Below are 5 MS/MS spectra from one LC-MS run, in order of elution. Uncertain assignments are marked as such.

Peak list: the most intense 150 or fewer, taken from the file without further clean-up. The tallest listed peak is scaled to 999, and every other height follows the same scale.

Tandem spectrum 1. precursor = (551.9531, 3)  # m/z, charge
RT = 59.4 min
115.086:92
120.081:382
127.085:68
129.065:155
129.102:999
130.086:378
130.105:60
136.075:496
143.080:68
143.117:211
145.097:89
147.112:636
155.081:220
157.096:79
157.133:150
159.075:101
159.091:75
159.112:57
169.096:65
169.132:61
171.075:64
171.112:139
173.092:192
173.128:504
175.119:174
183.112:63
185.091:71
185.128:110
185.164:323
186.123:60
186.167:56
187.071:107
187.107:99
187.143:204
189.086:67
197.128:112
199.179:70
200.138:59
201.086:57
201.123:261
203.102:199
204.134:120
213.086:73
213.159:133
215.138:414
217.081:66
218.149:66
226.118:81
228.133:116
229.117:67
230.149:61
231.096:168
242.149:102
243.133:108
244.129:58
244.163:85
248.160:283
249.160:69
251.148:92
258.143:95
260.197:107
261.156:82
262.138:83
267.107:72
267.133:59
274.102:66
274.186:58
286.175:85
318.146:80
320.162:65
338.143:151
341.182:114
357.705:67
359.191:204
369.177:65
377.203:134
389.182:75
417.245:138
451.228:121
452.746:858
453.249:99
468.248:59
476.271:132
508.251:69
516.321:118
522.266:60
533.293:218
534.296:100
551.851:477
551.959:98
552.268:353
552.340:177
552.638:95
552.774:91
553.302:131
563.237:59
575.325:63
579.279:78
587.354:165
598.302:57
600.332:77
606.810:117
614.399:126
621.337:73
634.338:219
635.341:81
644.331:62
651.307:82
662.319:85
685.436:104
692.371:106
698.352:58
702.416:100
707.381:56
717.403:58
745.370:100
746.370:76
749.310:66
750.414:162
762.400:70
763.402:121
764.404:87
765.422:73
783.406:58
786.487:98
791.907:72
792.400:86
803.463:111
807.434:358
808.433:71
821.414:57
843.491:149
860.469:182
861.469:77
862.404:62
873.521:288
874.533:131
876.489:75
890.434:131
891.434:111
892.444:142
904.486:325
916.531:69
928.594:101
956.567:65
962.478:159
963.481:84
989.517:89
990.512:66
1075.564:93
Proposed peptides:
1. AGLAQ(+0.98)HLAEQTGVETK: 0.95
Mods: deamidation on Q5
Explained intensity: 26%
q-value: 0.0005
Observed mass: 1652.837 Da
Explained peaks: b2 = 129.065, y1-H2O = 129.102, y1-NH3 = 130.086, y1-H2O M+1 = 130.105, y1 = 147.112, y2-H2O = 230.149, b3 = 242.149, y2 = 248.160, y5-H2O++ = 258.143, internal AQ(+0.98)H = 338.143, y3-H2O = 359.191, y3 = 377.203, internal LAQ(+0.98)H = 451.228, y4 = 476.271, y5 = 533.293, y5 M+1 = 534.296, y11-NH3++ = 598.302, y11++ = 606.810, y6 = 634.338, y6 M+1 = 635.341, b7 = 692.371, y7-NH3 = 745.370, y7-NH3 M+1 = 746.370, y7 = 762.400, b8 = 763.402, b8 M+1 = 764.404, y15++ = 791.907, b9 = 892.444, y9 = 962.478, y9 M+1 = 963.481, y10 = 1075.564

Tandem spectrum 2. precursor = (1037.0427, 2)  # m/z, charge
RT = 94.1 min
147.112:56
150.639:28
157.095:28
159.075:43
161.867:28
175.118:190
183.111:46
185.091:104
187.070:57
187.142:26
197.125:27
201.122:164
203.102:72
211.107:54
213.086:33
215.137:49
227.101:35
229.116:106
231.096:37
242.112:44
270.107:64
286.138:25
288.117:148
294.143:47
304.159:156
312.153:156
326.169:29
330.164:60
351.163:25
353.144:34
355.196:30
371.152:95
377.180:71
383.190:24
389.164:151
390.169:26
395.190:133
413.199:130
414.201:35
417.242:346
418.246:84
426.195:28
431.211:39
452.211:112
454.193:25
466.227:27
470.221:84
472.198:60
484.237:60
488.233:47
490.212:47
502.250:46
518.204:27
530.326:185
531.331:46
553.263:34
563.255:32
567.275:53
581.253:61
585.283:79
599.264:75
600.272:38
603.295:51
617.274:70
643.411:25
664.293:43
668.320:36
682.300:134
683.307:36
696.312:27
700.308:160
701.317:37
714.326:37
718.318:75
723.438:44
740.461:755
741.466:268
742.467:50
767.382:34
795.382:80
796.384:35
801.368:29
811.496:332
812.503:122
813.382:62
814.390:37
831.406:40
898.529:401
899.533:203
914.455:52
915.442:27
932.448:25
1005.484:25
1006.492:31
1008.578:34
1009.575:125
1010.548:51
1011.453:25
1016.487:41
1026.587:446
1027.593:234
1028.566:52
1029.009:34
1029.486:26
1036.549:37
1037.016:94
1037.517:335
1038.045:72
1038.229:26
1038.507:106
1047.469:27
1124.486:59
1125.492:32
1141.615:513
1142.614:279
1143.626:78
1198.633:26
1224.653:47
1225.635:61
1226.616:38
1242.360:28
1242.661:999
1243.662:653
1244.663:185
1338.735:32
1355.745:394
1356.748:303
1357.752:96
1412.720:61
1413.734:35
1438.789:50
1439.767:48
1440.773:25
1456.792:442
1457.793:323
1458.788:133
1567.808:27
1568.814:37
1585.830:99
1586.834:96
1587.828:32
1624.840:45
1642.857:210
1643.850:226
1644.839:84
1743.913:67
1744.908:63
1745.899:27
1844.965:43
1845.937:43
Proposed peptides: none found
Observed mass: 2072.071 Da

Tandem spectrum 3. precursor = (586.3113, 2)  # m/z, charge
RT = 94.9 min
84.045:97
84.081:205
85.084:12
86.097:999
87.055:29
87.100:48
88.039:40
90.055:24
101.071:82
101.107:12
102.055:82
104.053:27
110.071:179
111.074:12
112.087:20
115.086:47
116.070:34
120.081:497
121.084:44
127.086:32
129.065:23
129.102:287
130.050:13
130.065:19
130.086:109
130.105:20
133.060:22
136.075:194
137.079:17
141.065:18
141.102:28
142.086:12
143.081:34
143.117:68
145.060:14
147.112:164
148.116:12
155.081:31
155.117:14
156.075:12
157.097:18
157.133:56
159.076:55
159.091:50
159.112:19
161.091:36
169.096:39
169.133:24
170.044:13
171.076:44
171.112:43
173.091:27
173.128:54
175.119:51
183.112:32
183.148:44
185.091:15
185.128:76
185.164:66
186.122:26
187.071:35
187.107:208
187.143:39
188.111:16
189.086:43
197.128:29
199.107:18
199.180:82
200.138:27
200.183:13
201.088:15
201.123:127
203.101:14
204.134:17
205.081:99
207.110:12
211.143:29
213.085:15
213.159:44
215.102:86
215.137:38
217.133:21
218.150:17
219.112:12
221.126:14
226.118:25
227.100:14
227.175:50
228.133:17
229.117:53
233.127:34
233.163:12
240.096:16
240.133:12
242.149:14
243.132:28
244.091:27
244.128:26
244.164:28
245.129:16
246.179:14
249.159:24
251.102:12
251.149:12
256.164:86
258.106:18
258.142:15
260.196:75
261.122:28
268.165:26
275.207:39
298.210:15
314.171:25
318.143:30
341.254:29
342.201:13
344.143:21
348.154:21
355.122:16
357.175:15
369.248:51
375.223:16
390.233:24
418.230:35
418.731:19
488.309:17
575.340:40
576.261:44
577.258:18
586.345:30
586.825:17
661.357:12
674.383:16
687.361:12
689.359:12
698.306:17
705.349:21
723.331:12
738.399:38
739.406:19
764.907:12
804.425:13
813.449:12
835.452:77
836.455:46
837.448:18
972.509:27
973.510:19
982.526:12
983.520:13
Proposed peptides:
1. STFPYSLDLK selected as M+1: 0.90
Mods: none
Explained intensity: 46%
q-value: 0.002
Observed mass: 1170.608 Da (M+1 peak)
Explained peaks: imm(K-NH3) = 84.081, imm(K-NH3) M+1 = 85.084, imm(L/I) = 86.097, imm(L/I) M+1 = 87.100, imm(D) = 88.039, imm(K) = 101.107, imm(F) = 120.081, imm(F) M+1 = 121.084, y1-H2O = 129.102, y1-NH3 = 130.086, imm(Y) = 136.075, imm(Y) M+1 = 137.079, y1 = 147.112, y1 M+1 = 148.116, a2 = 161.091, b2-H2O = 171.076, b2 = 189.086, y2 = 260.196, b3-H2O = 318.143, internal LDL = 342.201, internal PYS = 348.154, y3 = 375.223, y7++ = 418.230, y7++ M+1 = 418.731, y4 = 488.309, y5 = 575.340, internal PYSLD = 576.261, y6 = 738.399, y6 M+1 = 739.406, y7 = 835.452, y7 M+1 = 836.455, y8 = 982.526

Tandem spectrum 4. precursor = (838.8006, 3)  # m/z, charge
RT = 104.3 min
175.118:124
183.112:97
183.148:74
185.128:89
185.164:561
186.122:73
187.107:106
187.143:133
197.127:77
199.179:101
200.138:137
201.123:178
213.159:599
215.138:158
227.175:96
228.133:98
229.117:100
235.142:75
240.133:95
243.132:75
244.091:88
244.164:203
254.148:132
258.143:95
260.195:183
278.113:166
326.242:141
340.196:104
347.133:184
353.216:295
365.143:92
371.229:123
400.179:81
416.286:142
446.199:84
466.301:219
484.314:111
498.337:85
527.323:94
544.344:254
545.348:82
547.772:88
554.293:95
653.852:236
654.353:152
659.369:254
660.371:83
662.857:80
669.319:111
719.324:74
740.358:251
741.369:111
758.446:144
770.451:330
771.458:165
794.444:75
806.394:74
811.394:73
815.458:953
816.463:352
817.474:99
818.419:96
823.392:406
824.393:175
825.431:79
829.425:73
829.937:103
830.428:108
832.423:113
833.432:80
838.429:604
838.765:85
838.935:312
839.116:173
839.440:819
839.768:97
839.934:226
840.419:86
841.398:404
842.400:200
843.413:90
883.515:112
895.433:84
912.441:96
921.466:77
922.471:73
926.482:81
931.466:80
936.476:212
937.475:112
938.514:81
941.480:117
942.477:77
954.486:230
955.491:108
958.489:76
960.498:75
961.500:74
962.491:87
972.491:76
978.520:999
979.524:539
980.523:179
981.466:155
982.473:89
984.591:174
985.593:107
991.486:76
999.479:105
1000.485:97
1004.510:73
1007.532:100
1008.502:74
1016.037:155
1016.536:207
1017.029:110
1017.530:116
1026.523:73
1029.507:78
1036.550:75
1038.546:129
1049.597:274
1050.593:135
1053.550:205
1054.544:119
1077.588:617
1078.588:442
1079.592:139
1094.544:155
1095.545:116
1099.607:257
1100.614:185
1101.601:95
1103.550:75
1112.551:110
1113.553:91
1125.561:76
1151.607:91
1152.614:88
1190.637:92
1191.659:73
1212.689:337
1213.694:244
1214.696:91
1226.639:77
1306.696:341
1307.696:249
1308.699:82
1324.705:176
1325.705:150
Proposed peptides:
1. VIISAPGGKDVDATIVYGVN(+0.98)QGVLK: 0.95
Mods: deamidation on N20
Explained intensity: 37%
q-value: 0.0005
Observed mass: 2513.380 Da
Explained peaks: a2 = 185.164, b2 = 213.159, y2 = 260.195, b3 = 326.242, internal PGGK = 340.196, internal GVN(+0.98)Q = 400.179, y4 = 416.286, b5-H2O = 466.301, b5 = 484.314, y5 = 544.344, y5 M+1 = 545.348, internal PGGKDV = 554.293, b14-H2O++ = 653.852, b14-H2O++ M+1 = 654.353, y6 = 659.369, y6 M+1 = 660.371, b14++ = 662.857, y8 = 815.458, y8 M+1 = 816.463, y8 M+2 = 817.474, y9 = 978.520, y9 M+1 = 979.524, y9 M+2 = 980.523, y20-NH3++ = 1007.532, y20++ = 1016.037, y20++ M+1 = 1016.536, y10 = 1077.588, y10 M+1 = 1078.588, y10 M+2 = 1079.592, y23++ = 1151.607, b14-H2O = 1306.696, b14-H2O M+1 = 1307.696, b14-H2O M+2 = 1308.699, b14 = 1324.705, b14 M+1 = 1325.705

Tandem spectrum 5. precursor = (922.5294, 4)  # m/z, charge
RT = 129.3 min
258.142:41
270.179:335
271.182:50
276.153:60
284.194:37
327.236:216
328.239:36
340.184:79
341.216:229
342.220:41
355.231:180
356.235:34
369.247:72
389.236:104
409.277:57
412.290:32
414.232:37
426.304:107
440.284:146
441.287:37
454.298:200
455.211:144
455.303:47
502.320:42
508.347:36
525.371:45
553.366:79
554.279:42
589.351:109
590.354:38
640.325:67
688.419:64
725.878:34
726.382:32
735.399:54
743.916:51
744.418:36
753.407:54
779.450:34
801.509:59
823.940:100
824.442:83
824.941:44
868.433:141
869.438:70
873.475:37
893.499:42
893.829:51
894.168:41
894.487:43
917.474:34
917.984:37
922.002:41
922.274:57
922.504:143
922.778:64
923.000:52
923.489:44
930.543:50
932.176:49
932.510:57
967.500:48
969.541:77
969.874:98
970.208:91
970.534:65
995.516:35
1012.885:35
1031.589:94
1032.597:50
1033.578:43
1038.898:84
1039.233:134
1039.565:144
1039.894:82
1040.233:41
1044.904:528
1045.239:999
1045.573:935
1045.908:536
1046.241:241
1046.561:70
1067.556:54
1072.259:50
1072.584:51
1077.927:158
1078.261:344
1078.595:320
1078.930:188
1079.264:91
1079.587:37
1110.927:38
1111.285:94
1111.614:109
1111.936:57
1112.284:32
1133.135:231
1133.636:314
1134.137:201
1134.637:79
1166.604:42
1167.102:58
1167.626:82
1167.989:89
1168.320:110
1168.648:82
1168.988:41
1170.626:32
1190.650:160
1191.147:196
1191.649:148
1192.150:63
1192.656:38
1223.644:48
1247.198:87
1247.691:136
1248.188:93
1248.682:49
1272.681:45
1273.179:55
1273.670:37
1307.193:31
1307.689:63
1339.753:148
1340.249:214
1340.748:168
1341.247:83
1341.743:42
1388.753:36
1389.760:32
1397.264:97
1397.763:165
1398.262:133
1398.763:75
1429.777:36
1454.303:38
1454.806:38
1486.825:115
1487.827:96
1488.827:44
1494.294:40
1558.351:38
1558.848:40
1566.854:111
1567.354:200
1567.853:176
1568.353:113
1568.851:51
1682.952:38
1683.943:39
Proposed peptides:
1. AIGLVVPELN(+0.98)GKLDGAAQRVPVPTGSLTELVSILEK selected as M+2: 0.90
Mods: deamidation on N10
Explained intensity: 71%
Observed mass: 3686.088 Da (M+2 peak)
Explained peaks: y2-H2O = 258.142, internal GLV = 270.179, internal GLV M+1 = 271.182, y2 = 276.153, internal IGL = 284.194, a4 = 327.236, a4 M+1 = 328.239, internal PEL = 340.184, b4 = 355.231, b4 M+1 = 356.235, internal GLVV = 369.247, y3 = 389.236, internal LVVP = 409.277, internal LN(+0.98)GK = 414.232, a5 = 426.304, b5 = 454.298, internal PELN(+0.98) = 455.211, b5 M+1 = 455.303, y4 = 502.320, a6 = 525.371, b6 = 553.366, y5 = 589.351, y5 M+1 = 590.354, internal PELN(+0.98)GK = 640.325, y6 = 688.419, y14-NH3++ = 735.399, y14++ = 743.916, y14++ M+1 = 744.418, b8 = 779.450, y7 = 801.509, y26+++ = 893.499, y26+++ M+1 = 893.829, y26+++ M+2 = 894.168, y8 = 930.543, y28+++ = 969.541, y28+++ M+1 = 969.874, y28+++ M+2 = 970.208, y28+++ M+3 = 970.534, y9 = 1031.589, y9 M+1 = 1032.597, y19++ = 1033.578, y30+++ = 1044.904, y30+++ M+1 = 1045.239, y30+++ M+2 = 1045.573, y30+++ M+3 = 1045.908, y31+++ = 1077.927, y31+++ M+1 = 1078.261, y31+++ M+2 = 1078.595, y31+++ M+3 = 1078.930, y22++ = 1133.135, y22++ M+1 = 1133.636, y22++ M+2 = 1134.137, y22++ M+3 = 1134.637, y23++ = 1190.650, y23++ M+1 = 1191.147, y23++ M+2 = 1191.649, y23++ M+3 = 1192.150, y24++ = 1247.198, y24++ M+1 = 1247.691, y24++ M+2 = 1248.188, y24++ M+3 = 1248.682, y26++ = 1339.753, y26++ M+1 = 1340.249, y26++ M+2 = 1340.748, y26++ M+3 = 1341.247, y27-NH3++ = 1388.753, y27++ = 1397.264, y27++ M+1 = 1397.763, y27++ M+2 = 1398.262, y27++ M+3 = 1398.763, y14 = 1486.825, y14 M+1 = 1487.827, y14 M+2 = 1488.827, y30-NH3++ = 1558.351, y30-NH3++ M+1 = 1558.848, y30++ = 1566.854, y30++ M+1 = 1567.354, y30++ M+2 = 1567.853, y30++ M+3 = 1568.353, y16 = 1682.952, y16 M+1 = 1683.943

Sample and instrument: The sample was digested using trypsin. Recorded with HCD fragmentation (instrument: Q Exactive Plus).